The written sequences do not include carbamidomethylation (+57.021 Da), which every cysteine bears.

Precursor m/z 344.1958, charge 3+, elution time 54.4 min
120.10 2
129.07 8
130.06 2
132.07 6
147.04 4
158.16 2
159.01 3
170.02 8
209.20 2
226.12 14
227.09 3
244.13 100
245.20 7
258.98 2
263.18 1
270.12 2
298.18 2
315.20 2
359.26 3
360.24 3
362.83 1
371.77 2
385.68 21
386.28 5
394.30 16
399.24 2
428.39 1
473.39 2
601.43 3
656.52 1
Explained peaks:
* 147.04 = y1 +K
* 244.13 = y2 +P
* 359.26 = y3 +D
* 315.20 = b2 +WK
* 394.30 = b6^2+
* 129.07 = y1-18
* 226.12 = y2-18
* 298.18 = b2-17
* 385.68 = b6-17^2+ or b6-18^2+
* 120.10 = Imm-F
Top hit: WKIPFDPK, probability 99%
Monoisotopic mass: 1029.5648 Da | Error: +0.8 ppm | Share of listed intensity explained: 76% | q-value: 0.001 | Measured neutral mass: 1029.566 Da

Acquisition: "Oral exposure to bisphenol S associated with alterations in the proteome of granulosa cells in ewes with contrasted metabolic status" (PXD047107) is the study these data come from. The origin of the sample is Ovis aries. Sample details: strain: Ile-de-France; material: granulosa cells from preovulatory follicles; fraction: gel band 3. Proteolysis was carried out with trypsin. The data come from LTQ Orbitrap Velos. MS2 resolution: low (0.5 m/z tolerance).